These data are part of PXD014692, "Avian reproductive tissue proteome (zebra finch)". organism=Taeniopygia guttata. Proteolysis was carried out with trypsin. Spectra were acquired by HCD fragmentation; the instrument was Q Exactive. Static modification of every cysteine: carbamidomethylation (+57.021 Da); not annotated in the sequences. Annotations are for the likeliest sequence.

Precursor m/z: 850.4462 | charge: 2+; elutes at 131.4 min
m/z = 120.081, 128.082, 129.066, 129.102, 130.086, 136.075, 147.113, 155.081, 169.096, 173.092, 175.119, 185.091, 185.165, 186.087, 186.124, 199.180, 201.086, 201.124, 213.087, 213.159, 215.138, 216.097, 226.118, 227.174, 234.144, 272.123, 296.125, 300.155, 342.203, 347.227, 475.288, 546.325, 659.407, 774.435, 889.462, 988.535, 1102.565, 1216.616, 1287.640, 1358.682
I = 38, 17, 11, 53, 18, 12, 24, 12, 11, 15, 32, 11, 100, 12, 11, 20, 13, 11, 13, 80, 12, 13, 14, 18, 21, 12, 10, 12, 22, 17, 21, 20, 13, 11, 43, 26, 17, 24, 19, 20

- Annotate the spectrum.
  147.113 (y1 +K) | 234.144 (y2 +S) | 347.227 (y3 +L) | 475.288 (y5 +GA) | 546.325 (y6 +A) | 659.407 (y7 +L) | 774.435 (y8 +D) | 889.462 (y9 +D) | 988.535 (y10 +V) | 1102.565 (y11 +N) | 1216.616 (y12 +N) | 1287.640 (y13 +A) | 1358.682 (y14 +A) | 213.159 (b2 +LV) | 342.203 (b3 +E) | 129.102 (y1-H2O) | 130.086 (y1-NH3) | 185.165 (a2) | 129.066 (internal AG) | 173.092 (internal EA-CO) | 186.087 (internal AN) | 201.086 (internal EA) | 201.124 (internal LS) | 272.123 (internal EAA) | 300.155 (internal VEA)

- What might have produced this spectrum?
  LVEAANNVDDLAGALSK - 99%

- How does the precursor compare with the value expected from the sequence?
  Using the theoretical m/z of 850.4467, one obtains an error of -0.6 ppm.

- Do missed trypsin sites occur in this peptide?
  No missed cleavages.

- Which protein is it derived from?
  Putative hemoglobin alpha (B5G3P8), residues 67 to 83; the same sequence is also encoded elsewhere (other genes: 1).